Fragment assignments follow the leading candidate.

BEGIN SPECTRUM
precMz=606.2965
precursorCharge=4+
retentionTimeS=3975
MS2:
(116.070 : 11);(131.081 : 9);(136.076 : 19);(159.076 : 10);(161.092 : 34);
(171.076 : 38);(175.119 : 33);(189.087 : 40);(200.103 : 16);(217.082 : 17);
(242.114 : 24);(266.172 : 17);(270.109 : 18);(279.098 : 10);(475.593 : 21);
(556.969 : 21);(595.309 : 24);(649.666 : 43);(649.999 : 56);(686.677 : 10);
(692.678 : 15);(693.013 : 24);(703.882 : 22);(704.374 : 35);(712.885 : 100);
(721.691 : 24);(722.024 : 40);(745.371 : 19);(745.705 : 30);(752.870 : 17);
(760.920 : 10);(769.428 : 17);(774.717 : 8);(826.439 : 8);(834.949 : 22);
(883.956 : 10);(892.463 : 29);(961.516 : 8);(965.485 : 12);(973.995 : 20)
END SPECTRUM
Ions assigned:
175.119 y(1)
266.172 y(4)(2+)
712.885 y(12)(2+)
475.593 y(12)(3+)
769.428 y(13)(2+)
834.949 y(14)(2+)
556.969 y(14)(3+)
892.463 y(15)(2+)
595.309 y(15)(3+)
973.995 y(16)(2+)
649.666 y(16)(3+)
692.678 y(17)(3+)
721.691 y(18)(3+)
745.371 y(19)(3+)
189.087 b(2)
703.882 y(12)-H2O(2+)
704.374 y(12)-NH3(2+)
760.920 y(13)-NH3(2+)
826.439 y(14)-NH3(2+)
883.956 y(15)-NH3(2+)
965.485 y(16)-NH3(2+)
171.076 b(2)-H2O
242.114 b(3)-H2O
161.092 a(2)
131.081 SA-CO internal
159.076 SA internal
217.082 SE internal
279.098 YD internal
136.076 imm. Y
649.999 y(16)(3+) 13C
693.013 y(17)(3+) 13C
722.024 y(18)(3+) 13C
745.705 y(19)(3+) 13C
Interpretation: TSASEYDMIPIRPGEEDTVRR (99%)
Mods: none | Bond coverage: 10 of 20 | Neutral mass: 2421.157 Da | Termini: one end was not made by the enzyme

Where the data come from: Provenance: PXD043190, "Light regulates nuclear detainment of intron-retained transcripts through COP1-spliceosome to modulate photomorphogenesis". The sample was obtained from Arabidopsis thaliana. The sample: genotype: DCS3 overexpression (HA tag); treatment: immunoprecipitation bait DCS3 (HA tag). Proteins were subjected to digestion with trypsin. How were the spectra acquired? On Orbitrap Fusion, using HCD.